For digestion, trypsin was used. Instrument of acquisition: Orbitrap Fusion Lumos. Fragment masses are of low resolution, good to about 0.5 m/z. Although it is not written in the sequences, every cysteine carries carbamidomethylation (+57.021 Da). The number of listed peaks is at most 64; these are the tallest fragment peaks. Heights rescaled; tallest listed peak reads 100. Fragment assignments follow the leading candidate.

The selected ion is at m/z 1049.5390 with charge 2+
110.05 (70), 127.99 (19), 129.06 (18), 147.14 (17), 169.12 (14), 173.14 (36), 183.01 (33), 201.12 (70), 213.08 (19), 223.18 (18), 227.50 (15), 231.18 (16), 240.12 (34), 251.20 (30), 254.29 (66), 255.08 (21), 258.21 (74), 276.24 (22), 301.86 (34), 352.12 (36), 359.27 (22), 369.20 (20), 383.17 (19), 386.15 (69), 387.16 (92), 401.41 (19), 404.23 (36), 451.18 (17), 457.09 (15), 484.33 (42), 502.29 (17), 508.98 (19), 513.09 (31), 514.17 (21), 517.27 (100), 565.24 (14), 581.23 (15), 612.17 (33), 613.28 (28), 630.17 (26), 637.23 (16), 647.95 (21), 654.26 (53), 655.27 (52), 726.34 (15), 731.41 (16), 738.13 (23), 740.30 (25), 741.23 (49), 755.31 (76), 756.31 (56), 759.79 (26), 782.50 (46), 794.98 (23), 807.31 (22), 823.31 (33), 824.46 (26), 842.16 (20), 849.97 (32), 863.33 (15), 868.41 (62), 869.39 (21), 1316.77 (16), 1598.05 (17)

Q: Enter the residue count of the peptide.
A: 18 residues.

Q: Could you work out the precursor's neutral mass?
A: The expression (m/z − 1.00728) × 2 evaluates to 2097.063 Da.

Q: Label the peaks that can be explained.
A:
  147.14 y1 +K
  276.24 y2 +E
  404.23 y3 +Q
  517.27 y4 +L
  654.26 y5 +H
  755.31 y6 +T
  868.41 y7 +I
  201.12 b2 +VT
  502.29 b5 +AET
  630.17 b6 +Q
  508.98 b9++ +EKE
  386.15 y3-H2O
  387.16 y3-NH3
  637.23 y5-NH3
  183.01 b2-H2O
  383.17 b4-H2O
  612.17 b6-H2O
  741.23 b7-H2O
  173.14 a2
  731.41 a7
  110.05 imm(H)

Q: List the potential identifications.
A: VTAETQEKEDVITHLQEK
Probability correct: 0.99
Runners-up: none in contention

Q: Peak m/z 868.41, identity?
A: For m/z 868.41, the assignment is y7: the last 7 residues (ITHLQEK), charge 1+.